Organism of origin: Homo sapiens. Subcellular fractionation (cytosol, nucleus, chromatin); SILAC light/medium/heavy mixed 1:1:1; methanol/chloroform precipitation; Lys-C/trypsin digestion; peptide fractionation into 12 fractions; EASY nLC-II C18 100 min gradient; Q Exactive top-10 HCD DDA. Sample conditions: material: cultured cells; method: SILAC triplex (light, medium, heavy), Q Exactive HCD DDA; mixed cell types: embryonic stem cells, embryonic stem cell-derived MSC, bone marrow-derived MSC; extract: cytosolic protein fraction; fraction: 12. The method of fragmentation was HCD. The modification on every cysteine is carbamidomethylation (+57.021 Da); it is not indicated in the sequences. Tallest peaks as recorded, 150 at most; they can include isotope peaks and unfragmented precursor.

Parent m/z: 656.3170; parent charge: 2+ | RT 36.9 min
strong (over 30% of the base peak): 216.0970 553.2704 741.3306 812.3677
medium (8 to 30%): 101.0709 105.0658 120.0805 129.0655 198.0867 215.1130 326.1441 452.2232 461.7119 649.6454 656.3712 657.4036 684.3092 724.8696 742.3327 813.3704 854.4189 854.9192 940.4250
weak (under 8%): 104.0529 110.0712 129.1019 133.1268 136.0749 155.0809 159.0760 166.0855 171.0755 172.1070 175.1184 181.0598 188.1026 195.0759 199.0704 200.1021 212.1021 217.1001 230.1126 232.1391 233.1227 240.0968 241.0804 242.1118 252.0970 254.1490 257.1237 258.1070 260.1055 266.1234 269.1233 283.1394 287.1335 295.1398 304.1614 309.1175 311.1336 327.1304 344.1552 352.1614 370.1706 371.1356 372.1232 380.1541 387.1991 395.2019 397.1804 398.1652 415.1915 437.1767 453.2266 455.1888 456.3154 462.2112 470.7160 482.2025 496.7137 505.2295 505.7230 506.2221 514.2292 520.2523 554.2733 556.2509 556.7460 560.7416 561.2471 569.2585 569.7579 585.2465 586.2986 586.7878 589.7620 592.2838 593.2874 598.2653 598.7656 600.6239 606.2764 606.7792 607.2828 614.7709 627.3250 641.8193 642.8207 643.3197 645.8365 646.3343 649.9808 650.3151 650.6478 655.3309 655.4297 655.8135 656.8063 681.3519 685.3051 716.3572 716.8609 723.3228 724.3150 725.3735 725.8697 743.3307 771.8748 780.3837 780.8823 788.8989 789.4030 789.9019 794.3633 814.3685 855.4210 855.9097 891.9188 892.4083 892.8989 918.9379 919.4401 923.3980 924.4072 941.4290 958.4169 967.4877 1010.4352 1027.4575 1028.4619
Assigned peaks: 175.1184: y1, 232.1391: y2, 395.2019: y3, 452.2232: y4, 553.2704: y5, 684.3092: y6, 741.3306: y7, 812.3677: y8, 940.4250: y9, 470.7160: y9^2, 1027.4575: y10, 514.2292: y10^2, 569.2585: b12^2, 215.1130: y2-NH3, 723.3228: y7-H2O, 794.3633: y8-H2O, 923.3980: y9-NH3, 461.7119: y9-H2O^2, 1010.4352: y10-NH3, 505.2295: y10-H2O^2, 505.7230: y10-NH3^2, 560.7416: b12-NH3^2, 129.0655: int(GA), 159.0760: int(AS), 172.1070: int(QA-CO), 188.1026: int(SQ-CO), 198.0867: int(SQ-H2O), 200.1021: int(QA), 216.0970: int(SQ), 257.1237: int(QAG), 260.1055: int(AGM), 269.1233: int(ASQ-H2O), 287.1335: int(ASQ), 344.1552: int(GASQ), 101.0709: immonium Q, 104.0529: immonium M, 136.0749: immonium Y, 217.1001: int(SQ) M+1, 453.2266: y4 M+1, 462.2112: y9-H2O^2 M+1, 506.2221: y10-NH3^2 M+1, 554.2733: y5 M+1, 561.2471: b12-NH3^2 M+1, 569.7579: b12^2 M+1, 742.3327: y7 M+1, 743.3307: y7 M+2, 813.3704: y8 M+1, 814.3685: y8 M+2, 924.4072: y9-NH3 M+1, 941.4290: y9 M+1, 1028.4619: y10 M+1
Peptide candidates:
#1 RGASQAGMTGYGR (confidence 90%)
Modified residues: none | Monoisotopic mass: 1310.6150 Da | Mass error: +3.4 ppm | Intensity explained: 61% | Source protein: Transgelin (TAGLN, Q01995) | Residues: 183-195 | Stretches of unproven order: R1-A3